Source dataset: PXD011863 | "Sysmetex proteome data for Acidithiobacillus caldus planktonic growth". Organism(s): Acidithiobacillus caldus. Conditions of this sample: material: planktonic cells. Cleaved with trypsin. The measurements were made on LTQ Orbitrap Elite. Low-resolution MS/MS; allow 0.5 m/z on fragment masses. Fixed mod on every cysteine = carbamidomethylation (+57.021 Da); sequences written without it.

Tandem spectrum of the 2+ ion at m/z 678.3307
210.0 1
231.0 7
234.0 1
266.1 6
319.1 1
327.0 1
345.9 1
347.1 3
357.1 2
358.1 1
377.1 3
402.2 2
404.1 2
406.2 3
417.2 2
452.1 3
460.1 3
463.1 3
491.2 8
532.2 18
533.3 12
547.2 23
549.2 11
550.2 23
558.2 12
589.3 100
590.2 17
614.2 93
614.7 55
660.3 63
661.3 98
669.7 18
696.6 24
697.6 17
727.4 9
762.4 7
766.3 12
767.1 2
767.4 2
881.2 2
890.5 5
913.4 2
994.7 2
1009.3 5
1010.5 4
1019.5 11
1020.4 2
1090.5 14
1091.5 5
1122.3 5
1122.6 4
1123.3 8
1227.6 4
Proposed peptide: KHAEQGDQDLSK
Estimated confidence: 0.99
Close rivals: none in contention
Chemical formula: C55H90N18O22 | Matched intensity: 26% | Backbone bonds with an ion: 8 of 11 | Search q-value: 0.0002 | Protein: Ubiquinone biosynthesis O-methyltransferase (ubiG, A0A1E7YLC7) | Position in protein: 100-111 | Organism: Acidithiobacillus caldus | Precursor neutral mass: 1354.647 Da | Order not fixed by the main ion series: G6-D7, Q8-D9, S11-K12
What each peak is: 614.2: y11^2; 590.2: y5; 1090.5: y10; 766.3: b7; 1019.5: y9; 762.4: y7; 266.1: b2; 1091.5: y10 iso1; 890.5: y8; 1009.3: b9; 1122.6: b10; 1227.6: y11; 1010.5: b9 iso1; 347.1: y3; 767.1: b7 iso1; 1020.4: y9 iso1; 319.1: b3-H2O